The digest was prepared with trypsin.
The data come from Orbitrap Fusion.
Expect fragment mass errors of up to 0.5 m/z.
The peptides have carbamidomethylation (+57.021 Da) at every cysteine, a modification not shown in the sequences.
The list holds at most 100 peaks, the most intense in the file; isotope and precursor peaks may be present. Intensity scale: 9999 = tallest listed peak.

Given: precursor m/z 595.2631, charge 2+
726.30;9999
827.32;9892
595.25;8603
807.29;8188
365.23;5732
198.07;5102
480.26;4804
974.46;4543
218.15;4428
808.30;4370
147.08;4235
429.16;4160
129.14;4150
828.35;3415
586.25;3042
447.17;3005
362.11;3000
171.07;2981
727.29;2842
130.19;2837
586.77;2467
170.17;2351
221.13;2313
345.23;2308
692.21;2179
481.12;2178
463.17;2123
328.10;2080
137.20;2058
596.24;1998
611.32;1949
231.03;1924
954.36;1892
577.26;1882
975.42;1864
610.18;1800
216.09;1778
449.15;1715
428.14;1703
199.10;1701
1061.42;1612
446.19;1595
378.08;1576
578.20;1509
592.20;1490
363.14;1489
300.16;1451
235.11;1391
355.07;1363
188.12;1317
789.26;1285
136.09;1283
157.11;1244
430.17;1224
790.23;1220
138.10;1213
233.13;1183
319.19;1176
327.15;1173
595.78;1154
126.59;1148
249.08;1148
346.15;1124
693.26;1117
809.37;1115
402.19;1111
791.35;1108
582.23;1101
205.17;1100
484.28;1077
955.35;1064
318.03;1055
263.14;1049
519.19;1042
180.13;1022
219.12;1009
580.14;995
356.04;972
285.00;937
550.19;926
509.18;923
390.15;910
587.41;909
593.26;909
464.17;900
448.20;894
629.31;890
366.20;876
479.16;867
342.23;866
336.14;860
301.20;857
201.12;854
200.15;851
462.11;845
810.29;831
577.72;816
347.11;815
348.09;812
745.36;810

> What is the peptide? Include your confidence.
{"QSFTMDDFAK": 0.99}

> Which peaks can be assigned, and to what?
* 129.14 = y1-H2O
* 147.08 = y1
* 188.12 = a2
* 198.07 = b2-H2O
* 201.12 = y2-NH3
* 216.09 = b2
* 218.15 = y2
* 345.23 = b3-H2O
* 363.14 = b3
* 365.23 = y3
* 366.20 = y3 isotope
* 446.19 = b4-H2O
* 447.17 = b4-NH3
* 448.20 = b4-NH3 isotope
* 463.17 = y4-NH3
* 464.17 = b4
* 480.26 = y4
* 577.26 = b5-H2O or y5-H2O
* 586.25 = precursor-H2O 2+
* 726.30 = y6
* 727.29 = y6 isotope
* 807.29 = b7-H2O
* 808.30 = b7-H2O isotope
* 827.32 = y7
* 828.35 = y7 isotope
* 954.36 = b8-H2O
* 974.46 = y8
* 975.42 = y8 isotope
* 1061.42 = y9

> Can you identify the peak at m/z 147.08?
The ion y1 gives the peak at m/z 147.08; it corresponds to the last residue (K), charge 1+.

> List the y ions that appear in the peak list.
y1, y2, y3, y4, y6, y7, y8 and y9.

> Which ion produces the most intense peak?
The identity of the m/z 726.30 peak is y6: the last 6 residues (MDDFAK), charge 1+.